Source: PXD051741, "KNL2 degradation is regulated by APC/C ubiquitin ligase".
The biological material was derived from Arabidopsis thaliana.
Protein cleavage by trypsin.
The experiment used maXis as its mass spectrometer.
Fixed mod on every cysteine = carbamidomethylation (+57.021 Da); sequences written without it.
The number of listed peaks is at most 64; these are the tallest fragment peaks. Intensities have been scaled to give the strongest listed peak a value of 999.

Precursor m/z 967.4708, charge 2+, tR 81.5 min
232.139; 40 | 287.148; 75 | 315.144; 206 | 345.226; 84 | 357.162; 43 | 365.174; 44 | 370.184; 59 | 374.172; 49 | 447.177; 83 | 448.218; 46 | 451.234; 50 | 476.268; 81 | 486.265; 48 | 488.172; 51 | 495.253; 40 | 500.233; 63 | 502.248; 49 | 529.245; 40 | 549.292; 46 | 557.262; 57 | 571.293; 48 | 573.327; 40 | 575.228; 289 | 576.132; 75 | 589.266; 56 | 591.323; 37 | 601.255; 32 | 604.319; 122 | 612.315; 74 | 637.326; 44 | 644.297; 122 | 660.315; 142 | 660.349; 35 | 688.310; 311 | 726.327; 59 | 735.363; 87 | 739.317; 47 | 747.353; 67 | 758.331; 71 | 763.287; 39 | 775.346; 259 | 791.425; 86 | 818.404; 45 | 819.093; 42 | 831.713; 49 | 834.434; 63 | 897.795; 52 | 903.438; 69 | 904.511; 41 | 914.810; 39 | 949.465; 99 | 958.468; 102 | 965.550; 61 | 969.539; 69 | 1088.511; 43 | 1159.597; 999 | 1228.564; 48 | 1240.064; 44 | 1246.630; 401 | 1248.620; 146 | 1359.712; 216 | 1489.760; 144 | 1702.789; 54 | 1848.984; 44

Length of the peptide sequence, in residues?
It has 17 residues.

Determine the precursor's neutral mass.
1932.927 Da, which is the difference m/z − 1.00728 multiplied by 2.

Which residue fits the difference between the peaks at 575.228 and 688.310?
Taking the difference yields 113.082, in agreement with leucine or isoleucine (L/I), residue mass 113.084.

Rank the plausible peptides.
1) GAWMELSPLDVMQMLGR | very strong

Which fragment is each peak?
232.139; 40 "y2" | 287.148; 75 "a3" | 315.144; 206 "b3" | 345.226; 84 "y3" | 357.162; 43 "?" | 365.174; 44 "?" | 370.184; 59 "?" | 374.172; 49 "int MEL" | 447.177; 83 "?" | 448.218; 46 "?" | 451.234; 50 "?" | 476.268; 81 "y4" | 486.265; 48 "?" | 488.172; 51 "?" | 495.253; 40 "?" | 500.233; 63 "?" | 502.248; 49 "?" | 529.245; 40 "?" | 549.292; 46 "?" | 557.262; 57 "?" | 571.293; 48 "y10-H2O^2+" | 573.327; 40 "?" | 575.228; 289 "b5" | 576.132; 75 "?" | 589.266; 56 "?" | 591.323; 37 "?" | 601.255; 32 "?" | 604.319; 122 "y5" | 612.315; 74 "?" | 637.326; 44 "?" | 644.297; 122 "?" | 660.315; 142 "a6" | 660.349; 35 "?" | 688.310; 311 "b6" | 726.327; 59 "?" | 735.363; 87 "y6" | 739.317; 47 "?" | 747.353; 67 "a7" | 758.331; 71 "?" | 763.287; 39 "?" | 775.346; 259 "b7" | 791.425; 86 "?" | 818.404; 45 "?" | 819.093; 42 "?" | 831.713; 49 "?" | 834.434; 63 "y7" | 897.795; 52 "?" | 903.438; 69 "y15^2+" | 904.511; 41 "?" | 914.810; 39 "?" | 949.465; 99 "y8" | 958.468; 102 "precursor-H2O^2+" | 965.550; 61 "?" | 969.539; 69 "?" | 1088.511; 43 "?" | 1159.597; 999 "y10" | 1228.564; 48 "?" | 1240.064; 44 "?" | 1246.630; 401 "y11" | 1248.620; 146 "?" | 1359.712; 216 "y12" | 1489.760; 144 "?" | 1702.789; 54 "b15" | 1848.984; 44 "?"

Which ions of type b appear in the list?
b3, b5, b6, b7 and b15.

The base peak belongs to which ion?
That peak, m/z 1159.597, is y10: the last 10 residues (PLDVMQMLGR), charge 1+.